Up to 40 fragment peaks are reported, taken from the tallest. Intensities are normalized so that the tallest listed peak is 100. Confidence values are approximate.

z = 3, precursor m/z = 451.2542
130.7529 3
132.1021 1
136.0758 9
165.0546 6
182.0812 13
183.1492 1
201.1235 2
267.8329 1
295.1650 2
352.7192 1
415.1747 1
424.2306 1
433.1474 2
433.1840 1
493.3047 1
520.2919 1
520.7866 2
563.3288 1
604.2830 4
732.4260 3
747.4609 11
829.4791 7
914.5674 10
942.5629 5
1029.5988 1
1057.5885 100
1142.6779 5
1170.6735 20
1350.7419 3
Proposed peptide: RRAKGYPIDLY [0.99]
Modified residues: none; Backbone bonds with an ion: 5 of 10; Species: Homo sapiens; Residues the ladder does not order: R1-Y6
Peak identities: {"y1": 182.0812, "y2": 295.1650, "b6": 732.4260, "b7": 829.4791, "b8": 942.5629, "b9": 1057.5885, "b10": 1170.6735, "b9-H2O^2+": 520.2919, "b9-NH3^2+": 520.7866, "a8": 914.5674, "a9": 1029.5988, "a10": 1142.6779, "immonium Y": 136.0758}

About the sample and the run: Sampled organism(s): Homo sapiens. Recorded for this sample: material: leukemic blasts; clinical group: acute myeloid leukemia; extract: MHC class I peptides. The peptides were analyzed without enzymatic digestion. Run on Q Exactive HF.